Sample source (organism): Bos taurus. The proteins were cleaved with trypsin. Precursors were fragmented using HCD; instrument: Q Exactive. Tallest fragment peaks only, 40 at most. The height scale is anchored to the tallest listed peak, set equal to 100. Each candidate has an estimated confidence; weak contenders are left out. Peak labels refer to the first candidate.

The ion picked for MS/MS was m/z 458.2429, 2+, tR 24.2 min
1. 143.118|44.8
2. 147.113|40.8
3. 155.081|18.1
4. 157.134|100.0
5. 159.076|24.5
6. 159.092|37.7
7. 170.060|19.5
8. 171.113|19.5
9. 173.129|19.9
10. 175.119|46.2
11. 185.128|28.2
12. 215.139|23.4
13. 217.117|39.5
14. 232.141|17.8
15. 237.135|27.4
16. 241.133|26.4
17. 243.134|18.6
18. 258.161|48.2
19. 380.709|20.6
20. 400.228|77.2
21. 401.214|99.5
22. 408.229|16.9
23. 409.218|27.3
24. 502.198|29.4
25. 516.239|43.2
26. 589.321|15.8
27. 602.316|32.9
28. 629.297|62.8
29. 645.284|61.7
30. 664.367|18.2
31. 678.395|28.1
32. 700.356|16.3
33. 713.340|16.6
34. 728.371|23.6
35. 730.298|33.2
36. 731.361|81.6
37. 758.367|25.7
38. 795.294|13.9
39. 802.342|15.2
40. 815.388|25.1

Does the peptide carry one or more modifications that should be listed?
Negative.

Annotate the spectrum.
* 147.113 = y(1)
* 602.316 = y(6)
* 731.361 = y(7)
* 185.128 = b(2)
* 516.239 = b(5)
* 713.340 = y(7)-H2O
* 157.134 = a(2)

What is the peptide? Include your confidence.
ALESDGPVK
Estimated confidence: confident
Likely interfering peptide: TGLEDPER (2+, m/z 458.72): b(2) 159.076, y(1) 175.119, y(3) 401.214, y(5) 645.284, y(6) 758.367, y(7) 815.388